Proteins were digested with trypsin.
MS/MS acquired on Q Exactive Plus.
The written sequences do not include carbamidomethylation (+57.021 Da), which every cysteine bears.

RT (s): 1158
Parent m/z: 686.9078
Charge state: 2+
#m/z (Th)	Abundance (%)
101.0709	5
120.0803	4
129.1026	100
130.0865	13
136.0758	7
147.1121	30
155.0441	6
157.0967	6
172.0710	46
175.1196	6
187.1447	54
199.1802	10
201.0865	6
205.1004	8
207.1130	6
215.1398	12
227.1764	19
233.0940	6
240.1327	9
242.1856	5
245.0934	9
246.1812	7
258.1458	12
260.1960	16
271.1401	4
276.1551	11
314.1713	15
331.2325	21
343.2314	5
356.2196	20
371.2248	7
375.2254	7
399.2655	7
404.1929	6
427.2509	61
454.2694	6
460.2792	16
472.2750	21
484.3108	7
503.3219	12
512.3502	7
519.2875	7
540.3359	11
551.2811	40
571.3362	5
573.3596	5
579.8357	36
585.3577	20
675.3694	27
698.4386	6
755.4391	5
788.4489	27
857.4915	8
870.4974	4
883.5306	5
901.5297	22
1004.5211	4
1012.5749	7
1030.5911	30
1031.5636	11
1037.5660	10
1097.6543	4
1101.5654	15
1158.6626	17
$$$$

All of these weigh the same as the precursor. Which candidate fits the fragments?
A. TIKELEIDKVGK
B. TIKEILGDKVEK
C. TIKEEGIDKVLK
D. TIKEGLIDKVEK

B, i.e. TIKEILGDKVEK. Matches among the b and y ions: 10 for A, 17 for B, 9 for C and 13 for D.

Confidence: 99%
Peak assignments:
* 147.1121 = y(1) +K
* 276.1551 = y(2) +E
* 375.2254 = y(3) +V
* 503.3219 = y(4) +K
* 675.3694 = y(6) +GD
* 788.4489 = y(7) +L
* 901.5297 = y(8) +I
* 1030.5911 = y(9) +E
* 1158.6626 = y(10) +K
* 579.8357 = y(10)^2+
* 215.1398 = b(2) +TI
* 343.2314 = b(3) +K
* 472.2750 = b(4) +E
* 585.3577 = b(5) +I
* 698.4386 = b(6) +L
* 870.4974 = b(8) +GD
* 1097.6543 = b(10) +KV
* 129.1026 = y(1)-H2O
* 130.0865 = y(1)-NH3
* 258.1458 = y(2)-H2O
* 883.5306 = y(8)-H2O
* 1012.5749 = y(9)-H2O
* 571.3362 = y(10)-NH3^2+
* 454.2694 = b(4)-H2O
* 540.3359 = b(10)-H2O^2+
* 187.1447 = a(2)
* 199.1802 = int. IL-CO
* 227.1764 = int. IL
* 242.1856 = int. IK
* 356.2196 = int. EIL
* 371.2248 = int. IKE
* 484.3108 = int. IKEI